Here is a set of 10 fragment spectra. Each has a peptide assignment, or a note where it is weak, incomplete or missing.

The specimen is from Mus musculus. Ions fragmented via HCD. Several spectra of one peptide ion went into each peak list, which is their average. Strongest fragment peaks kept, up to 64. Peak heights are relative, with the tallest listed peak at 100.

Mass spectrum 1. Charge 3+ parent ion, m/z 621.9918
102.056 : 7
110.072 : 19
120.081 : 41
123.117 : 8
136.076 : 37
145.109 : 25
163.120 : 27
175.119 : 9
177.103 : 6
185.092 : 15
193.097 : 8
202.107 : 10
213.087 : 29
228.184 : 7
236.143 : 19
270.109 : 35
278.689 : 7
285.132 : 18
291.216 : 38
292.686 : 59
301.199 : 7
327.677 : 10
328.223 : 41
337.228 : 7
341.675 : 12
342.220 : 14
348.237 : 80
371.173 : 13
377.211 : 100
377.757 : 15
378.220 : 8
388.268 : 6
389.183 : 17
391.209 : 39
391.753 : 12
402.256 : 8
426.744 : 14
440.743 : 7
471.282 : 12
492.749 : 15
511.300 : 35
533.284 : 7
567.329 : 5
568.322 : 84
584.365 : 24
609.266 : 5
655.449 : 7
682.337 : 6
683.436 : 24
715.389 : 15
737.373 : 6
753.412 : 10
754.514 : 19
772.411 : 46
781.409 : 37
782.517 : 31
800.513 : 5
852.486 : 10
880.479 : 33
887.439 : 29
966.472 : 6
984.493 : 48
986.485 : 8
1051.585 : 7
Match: (itraq4)-TRS(ph)LVVPDGFGYGK(itraq4), probability 0.95 or (itraq4)-T(ph)RSLVVPDGFGYGK(itraq4), probability 0.05
Same sequence; the site is what is uncertain.
Modifications: an iTRAQ 4-plex tag on the N-terminus, phosphorylation on S3 and an iTRAQ 4-plex tag on K14
Monoisotopic mass: 1862.9535 Da
Bonds covered: 12 of 13
Peak assignments, assuming the first: 120.08: imm. F, 136.08: imm. Y, 145.11: intact tag, 185.09: int. PD-CO, 213.09: int. PD, 236.14: b3-H3PO4++, 270.11: int. PDG, 285.13: b3++, 291.22: y1, 292.69: b4-H3PO4++, 341.68: b4++, 342.22: b5-H3PO4++, 348.24: y2, 391.21: b5++, 391.75: b6-H3PO4++, 402.26: b2, 440.74: b6++, 471.28: b3-H3PO4, 492.75: y8++, 511.30: y3, 533.28: y9-H2O++, 568.32: y4, 584.37: b4-H3PO4, 682.34: b4, 683.44: b5-H3PO4, 715.39: y5, 753.41: a5, 772.41: y6, 781.41: b5, 852.49: a6, 880.48: b6, 887.44: y7, 984.49: y8

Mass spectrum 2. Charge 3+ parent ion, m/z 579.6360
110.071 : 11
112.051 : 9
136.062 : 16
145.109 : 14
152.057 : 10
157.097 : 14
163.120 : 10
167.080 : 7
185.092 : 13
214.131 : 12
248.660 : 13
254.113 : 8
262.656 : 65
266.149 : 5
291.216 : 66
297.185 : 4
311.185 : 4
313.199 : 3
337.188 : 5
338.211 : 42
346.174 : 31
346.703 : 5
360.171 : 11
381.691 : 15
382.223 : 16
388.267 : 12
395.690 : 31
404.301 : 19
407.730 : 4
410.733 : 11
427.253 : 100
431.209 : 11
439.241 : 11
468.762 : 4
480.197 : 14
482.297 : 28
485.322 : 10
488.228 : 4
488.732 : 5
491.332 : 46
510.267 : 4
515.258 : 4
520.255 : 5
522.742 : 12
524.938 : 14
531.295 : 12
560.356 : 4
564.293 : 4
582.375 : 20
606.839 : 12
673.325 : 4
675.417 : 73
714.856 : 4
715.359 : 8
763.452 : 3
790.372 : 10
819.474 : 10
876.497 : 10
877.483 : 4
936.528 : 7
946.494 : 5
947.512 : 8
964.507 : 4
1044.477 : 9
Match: (itraq4)-RGS(ph)PPAAGGSPSSLK(itraq4), probability 0.99
Modifications: an iTRAQ 4-plex tag on the N-terminus, phosphorylation on S3 and an iTRAQ 4-plex tag on K15
Monoisotopic mass: 1735.8862 Da
Bonds covered: 10 of 14
Protein match: Krueppel-like factor 3 (Klf3, Q60980)
Peak assignments: 145.11: intact tag, 157.10: int. SP-CO, 167.08: int. SP-H2O, 185.09: int. SP, 214.13: b3-H3PO4++, 254.11: b3-H2O++, 262.66: b4-H3PO4++, 266.15: int. PPA, 291.22: y1, 311.19: b5-H3PO4++, 337.19: int. PPAA, 338.21: y5++, 346.70: b6-H3PO4++, 360.17: b5++, 382.22: b7-H3PO4++, 395.69: b6++, 404.30: y2, 410.73: b8-H3PO4++, 427.25: b3-H3PO4, 431.21: b7++, 439.24: b9-H3PO4++, 488.23: b9++, 491.33: y3, 522.74: b10-H2O++, 560.36: y4-H2O, 606.84: y12++, 675.42: y5, 790.37: b6, 819.47: y7, 876.50: y8, 877.48: b9-H3PO4, 964.51: b10-H3PO4, 1044.48: b10-H2O

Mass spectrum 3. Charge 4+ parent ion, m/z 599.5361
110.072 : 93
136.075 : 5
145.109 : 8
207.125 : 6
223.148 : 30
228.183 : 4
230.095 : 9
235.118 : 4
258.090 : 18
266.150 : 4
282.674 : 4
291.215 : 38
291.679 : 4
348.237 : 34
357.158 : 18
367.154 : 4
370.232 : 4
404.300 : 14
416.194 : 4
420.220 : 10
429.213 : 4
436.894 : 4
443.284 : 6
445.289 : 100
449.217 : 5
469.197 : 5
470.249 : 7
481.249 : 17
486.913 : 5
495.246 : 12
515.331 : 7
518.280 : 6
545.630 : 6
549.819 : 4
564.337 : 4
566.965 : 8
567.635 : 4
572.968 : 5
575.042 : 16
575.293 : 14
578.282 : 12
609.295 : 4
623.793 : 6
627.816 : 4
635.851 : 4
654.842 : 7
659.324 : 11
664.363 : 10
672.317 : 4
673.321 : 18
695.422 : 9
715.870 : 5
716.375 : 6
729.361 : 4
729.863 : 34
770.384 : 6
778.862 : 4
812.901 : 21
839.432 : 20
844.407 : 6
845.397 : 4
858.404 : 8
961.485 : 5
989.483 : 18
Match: (itraq4)-S(ph)RPAGC(cam)PHPC(cam)VLPC(cam)HPGK(itraq4), probability 0.99
Modifications: an iTRAQ 4-plex tag on the N-terminus, phosphorylation on S1, carbamidomethylation on C6, carbamidomethylation on C10, carbamidomethylation on C14 and an iTRAQ 4-plex tag on K18
Monoisotopic mass: 2394.1152 Da
Bonds covered: 6 of 17
Peak assignments: 110.07: imm. H, 145.11: intact tag, 207.13: int. PH-CO, 223.15: y3++, 230.10: int. C(cam)P-CO, 235.12: int. PH, 258.09: int. C(cam)P, 291.22: y1, 291.68: y4++, 348.24: y2, 357.16: int. PC(cam)V, 370.23: b2-H3PO4, 420.22: y6++, 436.89: y10+++, 445.29: y3, 470.25: int. PC(cam)VL, 495.25: b8-H3PO4++, 564.34: y4-H2O, 575.04: precursor-H3PO4++++, 575.29: precursor-H3PO4++++ isotope, 623.79: b10-H3PO4++, 654.84: y10++, 673.32: b11-H3PO4++, 729.86: b12-H3PO4++, 839.43: y6, 858.40: b14-H3PO4++, 989.48: b8-H3PO4

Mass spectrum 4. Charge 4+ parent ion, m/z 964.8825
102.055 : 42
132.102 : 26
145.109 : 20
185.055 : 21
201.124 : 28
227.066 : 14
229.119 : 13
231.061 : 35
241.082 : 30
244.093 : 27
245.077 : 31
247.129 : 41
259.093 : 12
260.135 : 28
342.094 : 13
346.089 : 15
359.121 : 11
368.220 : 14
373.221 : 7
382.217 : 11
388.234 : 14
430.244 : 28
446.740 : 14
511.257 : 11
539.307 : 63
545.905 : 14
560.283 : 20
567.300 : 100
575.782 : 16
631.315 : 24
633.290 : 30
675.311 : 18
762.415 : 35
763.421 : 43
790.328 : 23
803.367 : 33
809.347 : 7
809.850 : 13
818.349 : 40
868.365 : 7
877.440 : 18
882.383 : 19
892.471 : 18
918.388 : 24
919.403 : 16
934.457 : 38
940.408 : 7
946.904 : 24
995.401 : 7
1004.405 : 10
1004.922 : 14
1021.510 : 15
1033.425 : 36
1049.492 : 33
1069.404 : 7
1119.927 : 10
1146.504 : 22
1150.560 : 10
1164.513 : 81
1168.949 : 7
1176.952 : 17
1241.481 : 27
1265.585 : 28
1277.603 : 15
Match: (itraq4)-DLGHPVEEEDES(ph)GDQEDDDDEIDDGDK(itraq4)DQDI, probability 0.99
Modifications: an iTRAQ 4-plex tag on the N-terminus, phosphorylation on S12 and an iTRAQ 4-plex tag on K27
Monoisotopic mass: 3855.5007 Da
Bonds covered: 18 of 30
Protein match: General vesicular transport factor p115 (Uso1, Q9Z1Z0)
Peak assignments: 102.06: imm. E, 132.10: y1, 145.11: intact tag, 227.07: int. ED-H2O, 229.12: y2-H2O, 231.06: int. DD, 241.08: int. EE-H2O, 244.09: int. DQ, 245.08: int. ED, 247.13: y2, 259.09: int. EE, 260.14: b1, 346.09: int. DDD, 359.12: int. DQD, 373.22: b2, 382.22: b6++, 388.23: int. DK(itraq4), 430.24: b3, 446.74: b7++, 511.26: b8++, 539.31: a4, 560.28: int. DGDK(itraq4), 567.30: b4, 575.78: b9++, 631.32: int. DK(itraq4)DQ, 633.29: b10++, 762.42: y5, 763.42: b6, 818.35: b14-H3PO4++, 877.44: y6, 882.38: b15-H3PO4++, 892.47: b7, 934.46: y7, 940.41: precursor-H3PO4++++, 946.90: b16-H3PO4++, 1004.41: b17-H3PO4++, 1004.92: b17-H3PO4++ isotope, 1021.51: b8, 1049.49: y8, 1119.93: y18++, 1146.50: y9-H2O, 1150.56: b9, 1164.51: y9, 1176.95: b20-H3PO4++, 1241.48: b21-H3PO4++, 1265.59: b10, 1277.60: y10

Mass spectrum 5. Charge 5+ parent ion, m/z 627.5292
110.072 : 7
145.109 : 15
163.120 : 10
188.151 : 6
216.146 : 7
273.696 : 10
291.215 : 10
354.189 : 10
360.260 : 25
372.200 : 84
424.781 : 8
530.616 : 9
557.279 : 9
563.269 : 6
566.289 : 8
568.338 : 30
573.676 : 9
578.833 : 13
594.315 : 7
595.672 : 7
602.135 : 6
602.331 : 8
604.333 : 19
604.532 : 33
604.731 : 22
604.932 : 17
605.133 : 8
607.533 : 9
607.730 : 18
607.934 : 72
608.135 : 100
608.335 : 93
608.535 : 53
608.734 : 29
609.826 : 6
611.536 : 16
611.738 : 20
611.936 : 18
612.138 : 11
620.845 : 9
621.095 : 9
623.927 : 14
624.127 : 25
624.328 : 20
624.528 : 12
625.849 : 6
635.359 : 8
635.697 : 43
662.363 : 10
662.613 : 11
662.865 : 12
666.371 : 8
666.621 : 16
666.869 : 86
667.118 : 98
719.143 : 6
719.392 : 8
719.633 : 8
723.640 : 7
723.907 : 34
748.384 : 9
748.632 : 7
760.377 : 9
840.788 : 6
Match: (itraq4)-ASS(ph)PSGK(itraq4)MDGEK(itraq4)PVDASEEK(itraq4)RK(itraq4), probability 0.70 or (itraq4)-AS(ph)SPSGK(itraq4)MDGEK(itraq4)PVDASEEK(itraq4)RK(itraq4), probability 0.15
Same sequence; the site is what is uncertain.
Protein match: Threonine--tRNA ligase 1, cytoplasmic (Tars1, Q9D0R2)
Peak assignments, assuming the first: 145.11: intact tag, 188.15: a1, 216.15: b1, 291.22: y1, 360.26: y3++, 372.20: b3-H3PO4, 424.78: y4++, 563.27: b12+++, 566.29: b9-H3PO4++, 568.34: y7++, 573.68: y11+++, 607.93: precursor-H3PO4^5, 608.14: precursor-H3PO4^5 isotope, 608.34: precursor-H3PO4^5 2nd isotope, 608.54: precursor-H3PO4^5 3rd isotope, 623.93: precursor-H2O^5, 624.13: precursor-NH3^5, 624.33: precursor-NH3^5 isotope, 624.53: precursor-NH3^5 2nd isotope, 625.85: y8++, 635.70: y13+++, 666.87: y9-NH3++, 723.91: y10++, 760.38: int. PSGK(itraq4)MD

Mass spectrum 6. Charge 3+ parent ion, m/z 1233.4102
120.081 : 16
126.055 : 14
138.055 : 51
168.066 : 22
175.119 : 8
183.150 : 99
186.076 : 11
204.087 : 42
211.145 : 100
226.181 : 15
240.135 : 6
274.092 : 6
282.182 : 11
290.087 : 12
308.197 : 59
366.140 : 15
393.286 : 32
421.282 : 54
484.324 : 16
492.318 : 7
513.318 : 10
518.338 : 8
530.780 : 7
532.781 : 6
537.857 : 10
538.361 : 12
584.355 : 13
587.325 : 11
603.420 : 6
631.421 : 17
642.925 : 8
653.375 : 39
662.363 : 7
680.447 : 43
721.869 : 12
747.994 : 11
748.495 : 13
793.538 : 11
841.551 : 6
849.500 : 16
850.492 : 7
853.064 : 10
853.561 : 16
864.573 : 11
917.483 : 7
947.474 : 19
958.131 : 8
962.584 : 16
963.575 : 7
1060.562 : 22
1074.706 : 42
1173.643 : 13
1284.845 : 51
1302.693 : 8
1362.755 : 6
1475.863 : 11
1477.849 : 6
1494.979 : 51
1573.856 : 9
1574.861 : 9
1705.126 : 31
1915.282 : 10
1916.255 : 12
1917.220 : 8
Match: (itraq4)-TGPLAS(ph)PVLLETGLPLPLPLPLPLPLALPVPVLR, probability 0.99
Modifications: an iTRAQ 4-plex tag on the N-terminus and phosphorylation on S6
Monoisotopic mass: 3697.2089 Da
Bonds covered: 17 of 33
Protein match: Histone-lysine N-methyltransferase SETD1B (Setd1b, Q8CFT2)
Peak assignments: 175.12: y1, 183.15: int. PL-CO, 211.15: int. PL, 282.18: int. PLA, 308.20: int. PLP, 421.28: int. LPLP, 484.32: y4, 492.32: int. PLPLA, 513.32: b4, 518.34: int. PLPLP, 537.86: y10++, 538.36: y10++ isotope, 584.36: b5, 631.42: int. PLPLPL, 642.93: y12++, 653.38: b6-H3PO4, 680.45: y6, 747.99: y14++, 748.50: y14++ isotope, 793.54: y7, 849.50: b8-H3PO4, 850.49: b8-H3PO4 isotope, 853.06: y16++, 853.56: y16++ isotope, 864.57: y8, 947.47: b8, 958.13: y18++, 962.58: b9-H3PO4, 963.58: b9-H3PO4 isotope, 1060.56: b9, 1074.71: y10, 1173.64: b10, 1284.85: y12, 1302.69: b11, 1475.86: b14-H3PO4, 1494.98: y14, 1573.86: b14, 1574.86: b14 isotope, 1705.13: y16

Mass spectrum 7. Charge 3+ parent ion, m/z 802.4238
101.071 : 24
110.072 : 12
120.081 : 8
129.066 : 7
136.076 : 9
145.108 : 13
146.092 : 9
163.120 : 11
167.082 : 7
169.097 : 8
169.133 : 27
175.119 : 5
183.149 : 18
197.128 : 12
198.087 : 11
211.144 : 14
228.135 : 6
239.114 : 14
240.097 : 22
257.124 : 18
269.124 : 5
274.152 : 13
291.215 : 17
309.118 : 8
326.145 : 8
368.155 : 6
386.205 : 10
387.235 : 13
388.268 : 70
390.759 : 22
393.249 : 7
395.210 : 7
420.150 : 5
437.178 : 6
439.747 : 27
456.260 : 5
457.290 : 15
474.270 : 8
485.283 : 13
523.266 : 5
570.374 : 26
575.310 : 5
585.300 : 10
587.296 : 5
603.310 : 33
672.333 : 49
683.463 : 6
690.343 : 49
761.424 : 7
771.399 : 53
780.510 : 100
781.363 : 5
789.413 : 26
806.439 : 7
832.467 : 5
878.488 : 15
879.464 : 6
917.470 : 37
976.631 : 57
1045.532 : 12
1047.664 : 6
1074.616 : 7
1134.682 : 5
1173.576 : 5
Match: (itraq4)-ELSESVQQQSAPVPLIS(ph)PK(itraq4), probability 0.99
Modifications: an iTRAQ 4-plex tag on the N-terminus, phosphorylation on S17 and an iTRAQ 4-plex tag on K19
Monoisotopic mass: 2404.2494 Da
Bonds covered: 12 of 18
Peak assignments: 101.07: imm. Q, 145.11: intact tag, 169.10: int. AP, 169.13: int. PV-CO, 183.15: int. PL-CO, 197.13: int. PV, 211.14: int. PL, 228.14: int. VQ, 257.12: int. QQ, 274.15: b1, 291.22: y1, 387.24: b2, 388.27: y2, 390.76: y6-H3PO4++, 439.75: y6++, 456.26: b3-H2O, 457.29: y3-H3PO4, 474.27: b3, 570.37: y4-H3PO4, 575.31: a4, 585.30: b4-H2O, 603.31: b4, 672.33: b5-H2O, 683.46: y5-H3PO4, 690.34: b5, 761.42: a6, 771.40: b6-H2O, 780.51: y6-H3PO4, 789.41: b6, 878.49: y6, 917.47: b7, 976.63: y8-H3PO4, 1045.53: b8, 1047.66: y9-H3PO4, 1074.62: y8

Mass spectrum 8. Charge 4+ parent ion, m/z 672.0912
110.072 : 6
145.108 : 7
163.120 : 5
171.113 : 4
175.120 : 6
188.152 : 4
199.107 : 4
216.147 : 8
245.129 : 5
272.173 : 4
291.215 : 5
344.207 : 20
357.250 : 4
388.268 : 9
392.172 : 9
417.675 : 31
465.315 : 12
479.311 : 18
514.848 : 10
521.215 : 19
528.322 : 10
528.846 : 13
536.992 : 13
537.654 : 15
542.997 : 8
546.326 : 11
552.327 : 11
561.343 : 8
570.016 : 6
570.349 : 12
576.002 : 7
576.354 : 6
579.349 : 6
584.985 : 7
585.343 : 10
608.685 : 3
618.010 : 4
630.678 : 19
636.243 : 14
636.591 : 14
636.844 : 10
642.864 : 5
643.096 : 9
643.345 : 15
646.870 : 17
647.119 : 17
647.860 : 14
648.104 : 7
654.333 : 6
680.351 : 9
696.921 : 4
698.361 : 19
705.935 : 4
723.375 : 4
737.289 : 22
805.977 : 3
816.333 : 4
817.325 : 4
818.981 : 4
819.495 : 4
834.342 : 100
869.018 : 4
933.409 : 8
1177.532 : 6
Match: (itraq4)-AQPSTS(ph)PK(itraq4)K(itraq4)APFVPTDEC(cam)GR, probability 0.75 or (itraq4)-AQPS(ph)TSPK(itraq4)K(itraq4)APFVPTDEC(cam)GR, probability 0.15 or (itraq4)-AQPST(ph)SPK(itraq4)K(itraq4)APFVPTDEC(cam)GR, probability 0.10
Same sequence; the site is what is uncertain.
Protein match: Cytoplasmic 60S subunit biogenesis factor ZNF622 (Znf622, Q91VY9)
Peak assignments, assuming the first: 145.11: intact tag, 171.11: int. PT-CO, 175.12: y1, 188.15: a1, 199.11: int. PT, 216.15: b1, 245.13: int. PF, 344.21: b2, 392.17: y3, 417.68: y7++, 521.22: y4, 584.99: b12+++, 618.01: b13+++, 630.68: y14+++, 636.24: y5, 698.36: b6-H3PO4, 737.29: y6, 816.33: y7-H2O, 834.34: y7, 933.41: y8, 1177.53: y10

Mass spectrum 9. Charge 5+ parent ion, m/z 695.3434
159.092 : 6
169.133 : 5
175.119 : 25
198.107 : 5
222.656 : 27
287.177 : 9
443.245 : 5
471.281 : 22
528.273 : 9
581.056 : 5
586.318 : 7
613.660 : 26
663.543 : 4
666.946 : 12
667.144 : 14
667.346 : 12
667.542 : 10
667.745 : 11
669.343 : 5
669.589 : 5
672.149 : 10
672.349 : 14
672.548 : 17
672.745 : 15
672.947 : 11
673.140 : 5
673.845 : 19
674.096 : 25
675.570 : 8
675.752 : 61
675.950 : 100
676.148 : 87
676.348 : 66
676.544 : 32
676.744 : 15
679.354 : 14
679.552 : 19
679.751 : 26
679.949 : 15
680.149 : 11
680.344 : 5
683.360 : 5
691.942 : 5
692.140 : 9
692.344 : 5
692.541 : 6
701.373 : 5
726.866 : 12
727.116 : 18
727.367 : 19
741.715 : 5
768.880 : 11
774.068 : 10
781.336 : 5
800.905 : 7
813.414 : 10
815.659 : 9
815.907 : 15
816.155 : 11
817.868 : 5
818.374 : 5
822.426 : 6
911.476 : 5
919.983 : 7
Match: (itraq4)-RTS(ph)PDSERPPASEPVWERPWSVEEIRR, probability 0.75 or (itraq4)-RT(ph)SPDSERPPASEPVWERPWSVEEIRR, probability 0.05 or (itraq4)-RTSPDS(ph)ERPPASEPVWERPWSVEEIRR, probability 0.05
Same sequence; the site is what is uncertain.
Protein match: WASH complex subunit 2 (Washc2, Q6PGL7)
Peak assignments, assuming the first: 159.09: imm. W, 175.12: y1, 222.66: y3++, 287.18: y4++, 443.25: y10+++, 471.28: b3-H3PO4, 528.27: b8-H3PO4++, 586.32: y9++, 613.66: y14+++, 675.75: precursor-H3PO4^5, 675.95: precursor-H3PO4^5 isotope, 676.15: precursor-H3PO4^5 2nd isotope, 676.35: precursor-H3PO4^5 3rd isotope, 683.36: b5-H3PO4, 691.94: precursor-NH3^5, 692.14: precursor-NH3^5 isotope, 692.34: precursor-NH3^5 2nd isotope, 692.54: precursor-NH3^5 3rd isotope, 741.72: y18+++, 768.88: b13-H3PO4++, 774.07: y19+++, 781.34: b5, 813.41: y12-NH3++, 817.87: b13++, 818.37: b13++ isotope, 911.48: y14-NH3++, 919.98: y14++

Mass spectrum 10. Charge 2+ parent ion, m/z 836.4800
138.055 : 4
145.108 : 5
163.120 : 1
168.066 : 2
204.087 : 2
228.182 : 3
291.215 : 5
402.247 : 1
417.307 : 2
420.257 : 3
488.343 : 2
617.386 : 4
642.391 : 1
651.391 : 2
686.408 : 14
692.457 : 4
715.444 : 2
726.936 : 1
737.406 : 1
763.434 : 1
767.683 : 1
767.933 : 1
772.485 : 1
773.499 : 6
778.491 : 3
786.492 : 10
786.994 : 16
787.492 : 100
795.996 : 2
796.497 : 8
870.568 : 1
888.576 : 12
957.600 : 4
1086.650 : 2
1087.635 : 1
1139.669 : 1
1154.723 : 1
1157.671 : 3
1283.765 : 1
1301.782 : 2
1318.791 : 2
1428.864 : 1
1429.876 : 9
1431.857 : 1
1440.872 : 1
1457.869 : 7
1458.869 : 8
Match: (itraq4)-K(itraq4)AES(ph)PVK(itraq4)EK(itraq4), probability 0.99
Modifications: an iTRAQ 4-plex tag on the N-terminus, an iTRAQ 4-plex tag on K1, phosphorylation on S4, an iTRAQ 4-plex tag on K7 and an iTRAQ 4-plex tag on K9
Monoisotopic mass: 1670.9455 Da
Bonds covered: 7 of 8
Protein match: Neurofilament medium polypeptide (Nefm, P08553)
Peak assignments: 145.11: intact tag, 291.22: y1, 402.25: y2-H2O, 417.31: b1, 420.26: y2, 488.34: b2, 617.39: b3, 642.39: b8-H3PO4++, 686.41: b4-H3PO4, 692.46: y3, 787.49: precursor-H3PO4++, 870.57: y5-H2O, 888.58: y5, 957.60: y6-H3PO4, 1086.65: y7-H3PO4, 1087.64: y7-H3PO4 isotope, 1154.72: b7-H3PO4, 1157.67: y8-H3PO4, 1283.77: b8-H3PO4